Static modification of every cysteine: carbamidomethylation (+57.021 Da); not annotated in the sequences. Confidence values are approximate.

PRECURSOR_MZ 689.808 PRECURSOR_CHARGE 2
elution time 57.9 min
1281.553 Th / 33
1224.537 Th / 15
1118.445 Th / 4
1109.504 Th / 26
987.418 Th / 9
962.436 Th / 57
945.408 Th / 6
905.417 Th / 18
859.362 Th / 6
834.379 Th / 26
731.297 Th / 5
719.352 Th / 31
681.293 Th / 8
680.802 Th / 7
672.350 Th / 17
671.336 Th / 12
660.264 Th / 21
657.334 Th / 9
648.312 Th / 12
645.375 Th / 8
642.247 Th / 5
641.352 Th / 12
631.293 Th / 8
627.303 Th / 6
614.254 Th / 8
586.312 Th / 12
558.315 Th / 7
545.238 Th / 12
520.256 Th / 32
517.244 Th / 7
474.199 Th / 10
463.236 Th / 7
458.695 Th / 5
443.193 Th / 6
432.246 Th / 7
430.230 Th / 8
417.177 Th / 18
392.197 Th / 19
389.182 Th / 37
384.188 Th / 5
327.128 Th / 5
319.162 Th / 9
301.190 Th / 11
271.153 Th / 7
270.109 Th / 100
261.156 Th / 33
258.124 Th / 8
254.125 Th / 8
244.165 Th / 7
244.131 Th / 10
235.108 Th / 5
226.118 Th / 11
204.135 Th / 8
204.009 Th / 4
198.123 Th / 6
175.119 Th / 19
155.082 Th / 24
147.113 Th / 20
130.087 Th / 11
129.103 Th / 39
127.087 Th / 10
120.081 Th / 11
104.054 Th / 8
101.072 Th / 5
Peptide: PGDFGADAQGAMNK
Chance of being right: 0.99
Modified residues: none | Chemical formula: C57H87N17O21S | Monoisotopic mass: 1377.5983 Da | Intensity explained: 75% | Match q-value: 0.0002 | Species: Homo sapiens | Measured neutral mass: 1377.601 Da | Termini: one end was not made by the enzyme
Annotation:
immonium Q	101.072
immonium M	104.054
immonium F	120.081
a2	127.087
y1-H2O	129.103
y1-NH3	130.087
y1	147.113
b2	155.082
y2-NH3	244.131
y2	261.156
b3	270.109
a4	389.182
y3	392.197
b4	417.177
y4	463.236
b5	474.199
a6	517.244
y5	520.256
b6	545.238
y6-NH3	631.293
b7-H2O	642.247
y6	648.312
b7	660.264
precursor-H2O++	680.802
precursor-NH3++	681.293
y7	719.352
b8	731.297
y8	834.379
b9	859.362
y9	905.417
y10-NH3	945.408
y10	962.436
b11	987.418
y11	1109.504
y12	1224.537
y13	1281.553

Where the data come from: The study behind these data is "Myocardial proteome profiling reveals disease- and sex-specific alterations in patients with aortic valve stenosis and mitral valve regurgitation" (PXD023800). Sample organism: Homo sapiens. Left ventricular myocardial biopsies from patients with aortic valve stenosis, mitral valve regurgitation and healthy donor hearts were profiled by label-free proteomics to find disease- and sex-specific protein changes. Individual samples were measured on an Orbitrap Fusion, and a pooled reference peptide mix from all groups was measured on a Q Exactive HF-X. Conditions of this sample: run type: pooled QC; method: Q Exactive HF-X, label-free data-dependent acquisition, unfractionated. Peptides were generated by digestion with trypsin. Fragmentation mode: HCD.